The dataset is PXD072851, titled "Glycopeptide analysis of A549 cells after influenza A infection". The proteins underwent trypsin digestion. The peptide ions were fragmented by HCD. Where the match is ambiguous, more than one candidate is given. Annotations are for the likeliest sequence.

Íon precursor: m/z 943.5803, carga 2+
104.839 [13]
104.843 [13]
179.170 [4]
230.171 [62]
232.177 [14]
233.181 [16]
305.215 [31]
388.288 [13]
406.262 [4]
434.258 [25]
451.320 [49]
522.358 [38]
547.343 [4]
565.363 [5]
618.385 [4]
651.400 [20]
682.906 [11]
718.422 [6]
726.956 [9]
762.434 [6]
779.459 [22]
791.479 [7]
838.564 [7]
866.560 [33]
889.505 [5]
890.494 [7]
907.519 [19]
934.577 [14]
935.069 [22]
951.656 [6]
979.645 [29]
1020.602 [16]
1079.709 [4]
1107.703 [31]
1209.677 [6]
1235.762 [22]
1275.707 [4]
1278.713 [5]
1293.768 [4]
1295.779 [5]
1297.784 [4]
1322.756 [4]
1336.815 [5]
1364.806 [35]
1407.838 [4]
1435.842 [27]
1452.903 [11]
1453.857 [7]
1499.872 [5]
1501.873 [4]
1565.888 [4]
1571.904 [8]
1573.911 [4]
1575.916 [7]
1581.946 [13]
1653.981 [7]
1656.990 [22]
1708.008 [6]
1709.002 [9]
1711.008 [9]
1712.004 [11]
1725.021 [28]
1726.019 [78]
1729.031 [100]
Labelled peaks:
y1 +K(+304.21)	451.32
y2 +A	522.36
y3 +E	651.40
y4 +Q	779.46
y5 +Q	907.52
y6 +L	1020.60
y7 +K(+304.21)	1452.90
y7++	726.96
b1 +(+304.21)-E	434.26
b2 +K(+304.21)	866.56
b3 +L	979.65
b4 +Q	1107.70
b5 +Q	1235.76
b5++	618.39
b6 +E	1364.81
b6++	682.91
b7 +A	1435.84
b7++	718.42
y4-NH3	762.43
y5-H2O	889.51
y5-NH3	890.49
a1	406.26
a2	838.56
a3	951.66
a4	1079.71
a6	1336.82
a7	1407.84
precursor-H2O++	934.58
precursor-NH3++	935.07
whole tag	305.22
Proposed peptides:
1) (+304.21)-EK(+304.21)LQQEAK(+304.21) (high)
Calculated mass: 1885.1454 Da; Precursor mass error: +0.3 ppm; Intensity explained: 51%; Bond coverage: 7 of 7; Source protein: Plectin (PLEC, Q15149); Measured neutral mass: 1885.146 Da